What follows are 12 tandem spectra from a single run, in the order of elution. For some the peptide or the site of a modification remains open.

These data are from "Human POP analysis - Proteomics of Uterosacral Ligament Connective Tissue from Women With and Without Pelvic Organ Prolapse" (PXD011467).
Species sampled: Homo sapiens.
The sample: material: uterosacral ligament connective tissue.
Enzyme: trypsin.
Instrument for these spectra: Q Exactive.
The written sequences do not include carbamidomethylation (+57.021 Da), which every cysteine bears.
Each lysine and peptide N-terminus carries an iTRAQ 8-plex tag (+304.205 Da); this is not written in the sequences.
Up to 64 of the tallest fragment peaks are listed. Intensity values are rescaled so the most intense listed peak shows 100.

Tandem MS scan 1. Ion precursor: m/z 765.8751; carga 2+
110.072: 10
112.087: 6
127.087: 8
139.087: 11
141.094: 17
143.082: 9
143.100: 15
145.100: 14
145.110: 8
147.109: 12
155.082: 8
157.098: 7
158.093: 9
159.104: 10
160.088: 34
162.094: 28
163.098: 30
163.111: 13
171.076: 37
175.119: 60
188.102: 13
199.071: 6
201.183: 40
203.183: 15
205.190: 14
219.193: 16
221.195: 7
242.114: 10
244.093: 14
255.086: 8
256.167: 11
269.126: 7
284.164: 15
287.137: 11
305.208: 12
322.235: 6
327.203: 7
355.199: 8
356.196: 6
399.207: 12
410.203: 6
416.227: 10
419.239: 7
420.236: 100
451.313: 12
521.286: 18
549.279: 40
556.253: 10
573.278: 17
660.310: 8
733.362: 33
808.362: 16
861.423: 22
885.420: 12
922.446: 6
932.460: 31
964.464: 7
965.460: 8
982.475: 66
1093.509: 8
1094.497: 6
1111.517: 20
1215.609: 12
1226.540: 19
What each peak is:
  112.087 imm R-NH3
  158.093 y1-NH3
  175.119 y1
  410.203 internal PPQS
  420.236 b1
  521.286 a2
  549.279 b2
  573.278 y4
  660.310 y5
  885.420 y7
  964.464 y8-H2O
  965.460 y8-H2O+i
  982.475 y8
  1093.509 y9-H2O
  1094.497 y9-NH3
  1111.517 y9
Assignment: DEPPQSPWDR
Conf.: confident, 99%
Next best: none in contention

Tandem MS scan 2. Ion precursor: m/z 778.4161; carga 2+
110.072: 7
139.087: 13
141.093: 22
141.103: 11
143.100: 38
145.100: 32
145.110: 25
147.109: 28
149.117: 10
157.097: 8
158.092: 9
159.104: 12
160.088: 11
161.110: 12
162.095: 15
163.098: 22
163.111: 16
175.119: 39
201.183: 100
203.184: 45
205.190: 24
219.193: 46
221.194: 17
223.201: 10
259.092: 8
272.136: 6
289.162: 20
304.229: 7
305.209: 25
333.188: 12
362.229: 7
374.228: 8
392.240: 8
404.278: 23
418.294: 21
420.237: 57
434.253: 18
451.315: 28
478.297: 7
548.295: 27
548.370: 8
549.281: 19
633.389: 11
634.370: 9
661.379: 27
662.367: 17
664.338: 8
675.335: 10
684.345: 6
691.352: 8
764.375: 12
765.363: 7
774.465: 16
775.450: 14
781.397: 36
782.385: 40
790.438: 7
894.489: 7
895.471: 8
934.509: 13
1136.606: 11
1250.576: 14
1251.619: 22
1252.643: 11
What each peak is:
  158.092 y1-NH3
  175.119 y1
  272.136 y2-NH3
  289.162 y2
  392.240 a1
  420.237 b1
  549.281 b2
  634.370 a3
  662.367 b3
  684.345 y6
  764.375 y7-NH3
  775.450 b4
  781.397 y7
  894.489 y8
  1136.606 y10
Assignment: DQ(deam)LLPPSPNNR
Conf.: probable, 90%
Next best: none in contention

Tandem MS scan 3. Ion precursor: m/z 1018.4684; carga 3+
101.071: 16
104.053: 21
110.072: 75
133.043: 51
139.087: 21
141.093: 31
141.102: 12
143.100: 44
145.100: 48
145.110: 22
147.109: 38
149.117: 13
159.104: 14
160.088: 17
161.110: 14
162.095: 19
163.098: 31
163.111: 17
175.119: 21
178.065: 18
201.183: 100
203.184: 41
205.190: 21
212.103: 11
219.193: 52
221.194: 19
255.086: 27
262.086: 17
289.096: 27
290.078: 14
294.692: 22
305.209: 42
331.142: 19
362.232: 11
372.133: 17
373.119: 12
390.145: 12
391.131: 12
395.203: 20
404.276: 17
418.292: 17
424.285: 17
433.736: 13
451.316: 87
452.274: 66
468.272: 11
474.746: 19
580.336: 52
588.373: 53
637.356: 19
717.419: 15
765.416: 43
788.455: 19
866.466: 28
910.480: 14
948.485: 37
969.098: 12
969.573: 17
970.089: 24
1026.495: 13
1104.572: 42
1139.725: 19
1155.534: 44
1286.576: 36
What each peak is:
  101.071 imm Q
  104.053 imm M
  110.072 imm H
  133.043 imm C(cam)
  294.692 y2²⁺
  305.209 intact tag
  331.142 internal CLG
  372.133 internal QTC-H2O
  390.145 internal QTC
  424.285 a1
  451.316 y1
  452.274 b1
  474.746 y5²⁺
  580.336 b2
  588.373 y2
  637.356 b3
  717.419 y3
  765.416 b4
  788.455 y4
  866.466 b5
  948.485 y5
  1026.495 b6
  1104.572 y7
  1155.534 b7
  1286.576 b8
Assignment: FQGQTCEMCQTCLGVCAEHK isolated at M+1
Conf.: probable, 95%
Next best: none in contention

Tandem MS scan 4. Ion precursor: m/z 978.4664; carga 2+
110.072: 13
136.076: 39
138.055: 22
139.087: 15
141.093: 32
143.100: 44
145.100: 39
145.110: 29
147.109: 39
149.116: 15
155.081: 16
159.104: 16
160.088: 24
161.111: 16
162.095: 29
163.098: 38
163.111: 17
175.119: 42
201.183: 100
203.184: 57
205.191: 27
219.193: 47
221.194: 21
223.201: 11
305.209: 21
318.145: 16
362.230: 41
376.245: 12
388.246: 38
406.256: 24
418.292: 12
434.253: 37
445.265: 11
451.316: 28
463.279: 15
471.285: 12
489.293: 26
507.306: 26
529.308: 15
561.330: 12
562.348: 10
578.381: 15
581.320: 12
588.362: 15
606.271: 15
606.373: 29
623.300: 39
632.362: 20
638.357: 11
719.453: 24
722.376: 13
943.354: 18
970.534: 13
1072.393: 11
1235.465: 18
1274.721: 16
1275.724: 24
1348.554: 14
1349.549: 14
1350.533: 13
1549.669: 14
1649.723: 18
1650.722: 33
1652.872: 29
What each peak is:
  136.076 imm Y
  175.119 y1
  305.209 intact tag
  318.145 internal PGY
  406.256 b1
  489.293 b2-H2O
  507.306 b2
  578.381 a3
  588.362 b3-H2O
  606.271 y5-NH3
  606.373 b3
  623.300 y5
  719.453 b4
  943.354 y7
  1072.393 y8
  1235.465 y9
  1348.554 y10
  1349.549 y10+i
Assignment: TTVLYECCPGYMR isolated at M+2
Conf.: confident, 99%
Next best: none in contention

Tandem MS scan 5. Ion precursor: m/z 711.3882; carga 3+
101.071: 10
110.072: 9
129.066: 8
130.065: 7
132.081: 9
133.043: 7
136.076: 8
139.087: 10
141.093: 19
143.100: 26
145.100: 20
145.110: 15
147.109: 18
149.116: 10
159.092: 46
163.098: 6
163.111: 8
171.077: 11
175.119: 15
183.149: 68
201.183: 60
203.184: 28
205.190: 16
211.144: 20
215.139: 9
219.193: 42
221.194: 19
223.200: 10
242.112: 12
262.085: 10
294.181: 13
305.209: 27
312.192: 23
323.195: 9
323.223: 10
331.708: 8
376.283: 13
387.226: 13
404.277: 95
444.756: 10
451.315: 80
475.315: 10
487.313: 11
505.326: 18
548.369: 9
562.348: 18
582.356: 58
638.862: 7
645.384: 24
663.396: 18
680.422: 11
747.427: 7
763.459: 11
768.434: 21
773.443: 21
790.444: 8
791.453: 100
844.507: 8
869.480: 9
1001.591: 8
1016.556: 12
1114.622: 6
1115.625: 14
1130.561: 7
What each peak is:
  101.071 imm Q
  133.043 imm C(cam)
  159.092 imm W
  183.149 internal PI-CO
  211.144 internal PI
  215.139 internal IT
  262.085 internal TC
  294.181 internal PIT-H2O
  305.209 intact tag
  312.192 internal PIT
  376.283 a1
  404.277 b1
  451.315 y1
  487.313 b2-H2O
  505.326 b2
  562.348 b3
  582.356 y2
  645.384 b4-H2O
  663.396 b4
  763.459 a5
  768.434 y3
  773.443 b5-H2O
  791.453 b5
  869.480 y4
  1001.591 b7
  1130.561 y6
Assignment: VTGTQPITCTWMK isolated at M+1
Conf.: confident, 99%
Next best: none in contention

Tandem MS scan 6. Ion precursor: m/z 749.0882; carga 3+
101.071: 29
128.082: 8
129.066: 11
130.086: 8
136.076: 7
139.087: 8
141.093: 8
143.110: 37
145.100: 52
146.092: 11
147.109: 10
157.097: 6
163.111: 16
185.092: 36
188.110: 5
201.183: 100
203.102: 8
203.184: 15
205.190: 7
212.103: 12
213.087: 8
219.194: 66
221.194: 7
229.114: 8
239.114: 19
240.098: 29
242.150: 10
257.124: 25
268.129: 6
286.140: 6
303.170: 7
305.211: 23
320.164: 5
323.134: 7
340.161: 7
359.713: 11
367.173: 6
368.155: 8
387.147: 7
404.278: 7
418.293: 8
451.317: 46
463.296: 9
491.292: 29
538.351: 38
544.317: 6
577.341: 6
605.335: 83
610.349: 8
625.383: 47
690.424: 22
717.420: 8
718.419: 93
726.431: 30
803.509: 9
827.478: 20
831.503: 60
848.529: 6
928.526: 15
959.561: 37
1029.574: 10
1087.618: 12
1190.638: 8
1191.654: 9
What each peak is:
  101.071 imm Q
  185.092 internal TT-H2O
  203.102 internal TT
  242.150 internal LQ
  257.124 internal QQ
  305.211 intact tag
  451.317 y1
  463.296 a1
  491.292 b1
  538.351 y2
  577.341 a2
  605.335 b2
  625.383 y3
  690.424 a3
  718.419 b3
  726.431 y4
  803.509 a4
  827.478 y5
  831.503 b4
  928.526 y6
  959.561 b5
  1029.574 y7
  1087.618 b6
Assignment: WNLLQQQTTTTSSK isolated at M+1
Conf.: confident, 99%
Next best: none in contention

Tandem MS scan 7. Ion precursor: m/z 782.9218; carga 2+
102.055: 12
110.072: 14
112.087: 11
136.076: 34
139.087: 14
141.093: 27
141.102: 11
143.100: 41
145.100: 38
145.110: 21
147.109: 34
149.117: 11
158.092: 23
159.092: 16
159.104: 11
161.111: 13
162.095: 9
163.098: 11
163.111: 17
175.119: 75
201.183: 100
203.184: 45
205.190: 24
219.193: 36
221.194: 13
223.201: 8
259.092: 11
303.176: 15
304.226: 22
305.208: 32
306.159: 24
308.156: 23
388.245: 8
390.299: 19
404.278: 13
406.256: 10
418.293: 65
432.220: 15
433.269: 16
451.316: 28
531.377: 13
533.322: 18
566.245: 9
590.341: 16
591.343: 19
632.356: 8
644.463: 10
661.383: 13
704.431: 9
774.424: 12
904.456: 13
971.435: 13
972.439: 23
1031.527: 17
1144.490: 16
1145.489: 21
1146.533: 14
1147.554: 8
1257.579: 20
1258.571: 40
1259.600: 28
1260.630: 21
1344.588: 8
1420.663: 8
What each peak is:
  102.055 imm E
  112.087 imm R-NH3
  158.092 y1-NH3
  159.092 imm W
  175.119 y1
  390.299 a1
  418.293 b1
  533.322 b2
  661.383 b3
  774.424 y6
  1031.527 y8
Assignment: LDQETAQWLR isolated at M+1
Conf.: confident, 98%
Next best: none in contention

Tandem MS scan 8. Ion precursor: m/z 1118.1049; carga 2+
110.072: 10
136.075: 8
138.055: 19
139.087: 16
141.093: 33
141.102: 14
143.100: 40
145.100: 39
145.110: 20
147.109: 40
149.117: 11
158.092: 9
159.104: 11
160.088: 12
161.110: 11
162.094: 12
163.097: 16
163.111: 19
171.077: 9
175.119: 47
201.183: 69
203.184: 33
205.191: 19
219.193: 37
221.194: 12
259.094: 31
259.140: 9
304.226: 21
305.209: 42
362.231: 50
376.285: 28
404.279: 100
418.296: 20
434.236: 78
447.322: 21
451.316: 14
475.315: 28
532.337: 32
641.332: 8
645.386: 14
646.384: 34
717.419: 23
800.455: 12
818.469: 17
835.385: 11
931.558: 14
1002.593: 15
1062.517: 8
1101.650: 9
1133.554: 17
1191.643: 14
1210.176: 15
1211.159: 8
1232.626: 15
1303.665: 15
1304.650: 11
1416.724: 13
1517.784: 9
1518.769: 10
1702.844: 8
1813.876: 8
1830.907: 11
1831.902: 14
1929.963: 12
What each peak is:
  158.092 y1-NH3
  175.119 y1
  259.140 y2-NH3
  376.285 a1
  404.279 b1
  434.236 y4
  532.337 b2
  646.384 b3
  717.419 b4
  800.455 b5-H2O
  818.469 b5
  835.385 y8
  931.558 b6
  1002.593 b7
  1062.517 y10
  1101.650 b8
  1133.554 y11
  1232.626 y12
  1303.665 y13
  1416.724 y14
  1517.784 y15
  1702.844 y17
  1813.876 y18-NH3
  1830.907 y18
  1831.902 y18+i
Assignment: VQNATLAVANITNADSATR isolated at M+1
Conf.: confident, 99%
Next best: none in contention

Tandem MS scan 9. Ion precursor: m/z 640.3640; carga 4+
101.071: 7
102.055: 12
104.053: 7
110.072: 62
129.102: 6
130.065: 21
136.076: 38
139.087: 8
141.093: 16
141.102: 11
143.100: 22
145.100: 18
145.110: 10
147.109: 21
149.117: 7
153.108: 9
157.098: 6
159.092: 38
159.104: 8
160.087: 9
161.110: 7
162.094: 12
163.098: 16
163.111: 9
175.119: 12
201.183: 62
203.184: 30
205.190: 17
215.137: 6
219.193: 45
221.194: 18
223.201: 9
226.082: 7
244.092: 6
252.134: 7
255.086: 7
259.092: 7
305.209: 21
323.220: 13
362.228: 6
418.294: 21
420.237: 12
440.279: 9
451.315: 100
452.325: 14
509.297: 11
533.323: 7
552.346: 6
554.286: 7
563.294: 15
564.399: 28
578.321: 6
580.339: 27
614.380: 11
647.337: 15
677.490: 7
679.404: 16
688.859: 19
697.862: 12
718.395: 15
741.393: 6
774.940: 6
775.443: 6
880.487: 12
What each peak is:
  102.055 imm E
  305.209 intact tag
  420.237 b1
  451.315 y1
  554.286 b7-H2O²⁺
  563.294 b7²⁺
  564.399 y2
  647.337 b9²⁺
  688.859 b10-H2O²⁺
  697.862 b10²⁺
Assignment: DRDVTFSPATIENELIK isolated at M+2
Conf.: likely, 80%
Next best: none in contention

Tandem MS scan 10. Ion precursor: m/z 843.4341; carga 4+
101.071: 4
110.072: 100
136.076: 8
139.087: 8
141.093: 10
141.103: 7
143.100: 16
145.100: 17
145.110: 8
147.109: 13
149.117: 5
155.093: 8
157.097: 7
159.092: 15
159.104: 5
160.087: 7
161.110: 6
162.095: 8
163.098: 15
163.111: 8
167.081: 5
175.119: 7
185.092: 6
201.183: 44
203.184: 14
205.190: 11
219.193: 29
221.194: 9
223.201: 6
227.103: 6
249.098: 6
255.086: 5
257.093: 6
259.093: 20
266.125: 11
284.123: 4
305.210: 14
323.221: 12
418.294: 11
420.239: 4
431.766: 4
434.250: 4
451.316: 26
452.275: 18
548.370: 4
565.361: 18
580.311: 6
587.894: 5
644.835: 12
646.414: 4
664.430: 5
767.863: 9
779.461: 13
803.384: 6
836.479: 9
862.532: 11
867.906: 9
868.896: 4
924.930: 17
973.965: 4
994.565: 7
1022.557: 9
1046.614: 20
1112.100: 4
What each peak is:
  101.071 imm Q
  110.072 imm H
  157.097 internal PS-CO
  159.092 imm W
  167.081 internal PS-H2O
  185.092 internal PS
  266.125 internal HQ
  305.210 intact tag
  431.766 y5²⁺
  451.316 y1
  452.275 b1
  565.361 b2
  580.311 b7²⁺
  644.835 b8²⁺
  646.414 b3-H2O
  664.430 b3
  767.863 b10²⁺
  779.461 b4
  803.384 b11²⁺
  836.479 b5
  862.532 y5
  867.906 b12²⁺
  924.930 b13²⁺
  994.565 a6
  1022.557 b6
  1046.614 y7
Assignment: FIVDGWHEMDAENPLHQPSPSLNK isolated at M+1
Conf.: confident, 98%
Next best: none in contention

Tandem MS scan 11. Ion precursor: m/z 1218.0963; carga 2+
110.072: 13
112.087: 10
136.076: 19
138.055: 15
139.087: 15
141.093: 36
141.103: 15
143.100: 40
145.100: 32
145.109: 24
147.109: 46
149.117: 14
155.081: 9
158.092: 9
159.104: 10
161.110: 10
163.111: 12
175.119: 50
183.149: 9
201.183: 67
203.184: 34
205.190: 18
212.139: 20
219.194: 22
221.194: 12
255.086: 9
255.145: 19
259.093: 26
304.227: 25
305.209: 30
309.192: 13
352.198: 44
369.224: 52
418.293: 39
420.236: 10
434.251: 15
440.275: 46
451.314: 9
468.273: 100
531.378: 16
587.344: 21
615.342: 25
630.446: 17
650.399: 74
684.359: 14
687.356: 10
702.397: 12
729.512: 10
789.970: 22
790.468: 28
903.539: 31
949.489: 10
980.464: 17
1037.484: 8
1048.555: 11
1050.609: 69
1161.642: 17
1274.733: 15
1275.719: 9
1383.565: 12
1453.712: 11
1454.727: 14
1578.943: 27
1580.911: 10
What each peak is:
  112.087 imm R-NH3
  136.076 imm Y
  155.081 internal PG
  158.092 y1-NH3
  175.119 y1
  255.145 y2-NH3
  305.209 intact tag
  352.198 y3-NH3
  369.224 y3
  440.275 a1
  468.273 b1
  587.344 a2
  615.342 b2
  650.399 y6
  684.359 b3-H2O
  903.539 y9
  980.464 b5
  1050.609 y10
  1383.565 b9
  1453.712 y14
  1454.727 y14+i
Assignment: YFSYDCGADFPGVPLAPPR isolated at M+2
Conf.: probable, 90%
Next best: none in contention

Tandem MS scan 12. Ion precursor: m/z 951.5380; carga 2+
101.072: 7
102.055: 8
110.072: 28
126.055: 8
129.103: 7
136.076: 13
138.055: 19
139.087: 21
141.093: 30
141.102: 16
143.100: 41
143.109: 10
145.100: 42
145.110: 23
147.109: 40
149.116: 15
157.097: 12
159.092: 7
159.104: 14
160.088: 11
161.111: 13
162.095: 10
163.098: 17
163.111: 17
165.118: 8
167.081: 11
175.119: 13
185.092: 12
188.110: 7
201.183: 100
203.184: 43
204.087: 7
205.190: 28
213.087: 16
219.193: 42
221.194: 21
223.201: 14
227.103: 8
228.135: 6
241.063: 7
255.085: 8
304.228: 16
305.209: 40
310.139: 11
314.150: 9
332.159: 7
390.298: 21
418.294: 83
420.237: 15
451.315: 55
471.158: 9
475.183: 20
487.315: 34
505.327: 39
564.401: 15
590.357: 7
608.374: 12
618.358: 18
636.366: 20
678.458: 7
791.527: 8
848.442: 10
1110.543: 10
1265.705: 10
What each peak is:
  305.209 intact tag
  390.298 a1
  418.294 b1
  451.315 y1
  475.183 internal PDFD
  487.315 b2-H2O
  505.327 b2
  564.401 y2
  608.374 a3
  618.358 b3-H2O
  636.366 b3
  791.527 y4
  848.442 b5
  1110.543 b7
  1265.705 y8
Assignment: ISMPDFDLNLK isolated at M+1
Conf.: confident, 99%
Next best: none in contention